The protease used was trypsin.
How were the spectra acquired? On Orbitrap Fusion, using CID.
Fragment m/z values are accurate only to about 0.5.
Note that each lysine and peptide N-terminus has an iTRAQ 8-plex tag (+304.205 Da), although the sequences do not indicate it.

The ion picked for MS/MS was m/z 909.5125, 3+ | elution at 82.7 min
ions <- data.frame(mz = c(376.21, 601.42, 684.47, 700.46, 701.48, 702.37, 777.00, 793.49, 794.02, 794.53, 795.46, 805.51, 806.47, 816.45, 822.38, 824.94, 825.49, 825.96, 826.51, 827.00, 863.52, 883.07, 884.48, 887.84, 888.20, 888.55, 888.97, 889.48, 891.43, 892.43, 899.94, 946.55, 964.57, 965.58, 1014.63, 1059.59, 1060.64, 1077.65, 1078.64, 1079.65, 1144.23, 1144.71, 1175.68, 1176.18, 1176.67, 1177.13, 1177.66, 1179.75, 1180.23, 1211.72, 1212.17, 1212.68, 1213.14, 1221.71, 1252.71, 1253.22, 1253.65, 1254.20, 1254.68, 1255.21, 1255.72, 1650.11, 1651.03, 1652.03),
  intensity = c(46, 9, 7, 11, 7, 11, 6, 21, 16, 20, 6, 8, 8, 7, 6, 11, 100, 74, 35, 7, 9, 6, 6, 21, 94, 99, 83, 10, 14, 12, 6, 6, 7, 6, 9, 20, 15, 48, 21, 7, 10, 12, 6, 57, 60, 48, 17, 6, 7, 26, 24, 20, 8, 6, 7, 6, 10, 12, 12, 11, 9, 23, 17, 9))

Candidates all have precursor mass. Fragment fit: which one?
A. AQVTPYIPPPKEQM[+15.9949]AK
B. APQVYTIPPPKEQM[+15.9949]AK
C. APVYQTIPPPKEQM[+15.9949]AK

Best fit: B

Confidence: 0.98
What each peak is:
- 777.00: y8²⁺
- 1650.11: y9
- 825.49: y9²⁺
- 1176.18: y15²⁺
- 376.21: b1
- 601.42: b3
- 700.46: b4
- 863.52: b5
- 964.57: b6
- 1077.65: b7
- 816.45: y9-H2O²⁺
- 946.55: b6-H2O
- 1059.59: b7-H2O
- 1253.65: b9-H2O
- 1078.64: b7 isotope
- 1651.03: y9 isotope